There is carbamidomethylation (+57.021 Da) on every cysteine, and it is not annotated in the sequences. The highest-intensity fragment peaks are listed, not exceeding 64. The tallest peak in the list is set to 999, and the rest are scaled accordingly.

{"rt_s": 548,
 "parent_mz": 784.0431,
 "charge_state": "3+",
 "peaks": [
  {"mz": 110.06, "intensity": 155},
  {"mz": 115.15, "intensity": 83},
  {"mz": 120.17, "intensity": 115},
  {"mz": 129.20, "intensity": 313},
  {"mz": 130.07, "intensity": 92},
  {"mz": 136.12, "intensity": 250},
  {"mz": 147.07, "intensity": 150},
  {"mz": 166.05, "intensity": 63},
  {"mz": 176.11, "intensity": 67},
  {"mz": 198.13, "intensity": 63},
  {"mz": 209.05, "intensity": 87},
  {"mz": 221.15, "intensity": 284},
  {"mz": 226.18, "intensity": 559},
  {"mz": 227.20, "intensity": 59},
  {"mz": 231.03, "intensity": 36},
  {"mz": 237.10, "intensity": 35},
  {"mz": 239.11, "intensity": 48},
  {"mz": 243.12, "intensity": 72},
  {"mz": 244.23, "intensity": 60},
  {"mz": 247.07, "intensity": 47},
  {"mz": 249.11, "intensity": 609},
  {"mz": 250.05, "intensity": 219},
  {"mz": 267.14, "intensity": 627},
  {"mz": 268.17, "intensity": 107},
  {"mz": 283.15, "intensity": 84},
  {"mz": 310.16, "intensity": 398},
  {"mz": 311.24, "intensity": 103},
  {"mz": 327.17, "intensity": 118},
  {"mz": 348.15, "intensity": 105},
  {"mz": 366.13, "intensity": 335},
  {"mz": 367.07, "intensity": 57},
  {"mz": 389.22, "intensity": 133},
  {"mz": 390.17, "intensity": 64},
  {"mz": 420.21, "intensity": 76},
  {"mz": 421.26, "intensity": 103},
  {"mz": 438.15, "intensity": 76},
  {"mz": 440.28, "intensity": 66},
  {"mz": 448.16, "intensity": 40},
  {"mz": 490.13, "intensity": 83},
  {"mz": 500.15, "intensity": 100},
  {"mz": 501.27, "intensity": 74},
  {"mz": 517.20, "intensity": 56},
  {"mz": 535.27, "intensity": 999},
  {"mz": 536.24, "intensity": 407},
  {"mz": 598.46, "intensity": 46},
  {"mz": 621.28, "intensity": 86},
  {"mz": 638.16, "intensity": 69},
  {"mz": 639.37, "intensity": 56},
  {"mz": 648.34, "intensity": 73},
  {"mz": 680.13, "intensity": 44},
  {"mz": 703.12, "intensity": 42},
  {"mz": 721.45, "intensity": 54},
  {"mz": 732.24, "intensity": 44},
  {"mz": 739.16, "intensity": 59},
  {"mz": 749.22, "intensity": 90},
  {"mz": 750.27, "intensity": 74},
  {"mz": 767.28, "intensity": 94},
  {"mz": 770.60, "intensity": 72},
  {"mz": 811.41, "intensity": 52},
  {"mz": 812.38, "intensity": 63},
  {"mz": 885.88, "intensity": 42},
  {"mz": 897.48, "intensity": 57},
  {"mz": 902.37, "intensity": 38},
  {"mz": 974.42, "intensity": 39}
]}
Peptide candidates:
* EHVGTDQFGNKYYYIPQYK	high, 99%
Mods: none; Elemental formula: C110H152N26O32; Error: +0.4 ppm; Intensity explained: 59%; Backbone bonds with an ion: 10 of 18; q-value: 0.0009; Observed mass: 2349.107 Da
Interpreted peaks: 110.06 immonium H; 120.17 immonium F; 129.20 y1-H2O; 136.12 immonium Y; 147.07 y1; 239.11 a2; 249.11 b2-H2O; 267.14 b2; 310.16 y2; 348.15 b3-H2O; 366.13 b3; 367.07 b3 M+1; 420.21 y3-H2O; 421.26 y3-NH3; 438.15 y3; 535.27 y4; 536.24 y4 M+1; 621.28 b6-H2O; 648.34 y5; 749.22 b7-H2O; 767.28 b7; 811.41 y6; 974.42 y7

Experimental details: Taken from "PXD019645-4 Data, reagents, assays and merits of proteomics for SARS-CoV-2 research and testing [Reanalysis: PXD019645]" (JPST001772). Enzyme used for proteolysis: trypsin. For these measurements the instrument was Orbitrap Fusion Lumos. MS2 resolution: low (0.5 m/z tolerance).